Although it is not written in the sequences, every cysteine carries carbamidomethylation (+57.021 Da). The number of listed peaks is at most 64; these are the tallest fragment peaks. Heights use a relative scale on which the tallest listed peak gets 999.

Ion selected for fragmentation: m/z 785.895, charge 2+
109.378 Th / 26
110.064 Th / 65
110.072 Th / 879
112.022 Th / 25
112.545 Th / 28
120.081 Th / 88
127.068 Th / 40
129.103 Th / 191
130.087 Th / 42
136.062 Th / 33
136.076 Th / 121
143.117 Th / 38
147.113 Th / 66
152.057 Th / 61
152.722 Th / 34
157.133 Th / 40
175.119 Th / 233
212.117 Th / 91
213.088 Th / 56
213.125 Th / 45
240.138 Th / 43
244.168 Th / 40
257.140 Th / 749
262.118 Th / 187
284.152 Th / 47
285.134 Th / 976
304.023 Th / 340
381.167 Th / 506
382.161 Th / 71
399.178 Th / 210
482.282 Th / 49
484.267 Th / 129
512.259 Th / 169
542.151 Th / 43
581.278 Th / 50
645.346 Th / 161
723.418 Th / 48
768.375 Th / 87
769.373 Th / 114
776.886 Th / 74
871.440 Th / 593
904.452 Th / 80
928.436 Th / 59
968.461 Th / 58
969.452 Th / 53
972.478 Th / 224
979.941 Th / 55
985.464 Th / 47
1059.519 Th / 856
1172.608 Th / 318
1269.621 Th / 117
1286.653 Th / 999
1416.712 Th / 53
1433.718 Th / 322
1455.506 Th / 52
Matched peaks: 175.12 y1, 482.28 y4, 645.35 y5, 871.44 y7, 972.48 y8, 1059.52 y9, 1172.61 y10, 1286.65 y11, 1433.72 y12, 285.13 b2, 399.18 b3, 512.26 b4, 1269.62 y11-NH3, 381.17 b3-H2O, 581.28 b5-H2O, 257.14 a2, 484.27 a4, 776.89 precursor-H2O++, 262.12 int(FN), 110.07 imm(H), 120.08 imm(F), 136.08 imm(Y)
First choice: HFNISTPEYLGHR
How sure: very high
Chemical formula: C71H103N21O20 | Calculated mass: 1569.7688 Da | Intensity explained: 79% | Bond coverage: 9 of 12 | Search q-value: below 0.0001 | Species: Helicobacter cinaedi | Precursor neutral mass: 1569.775 Da

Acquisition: This sample is of Helicobacter cinaedi CCUG 18818 = ATCC BAA-847 origin. Sample conditions: strain: ATCC BAA-847. Digestion: trypsin. Spectra from Q Exactive HF.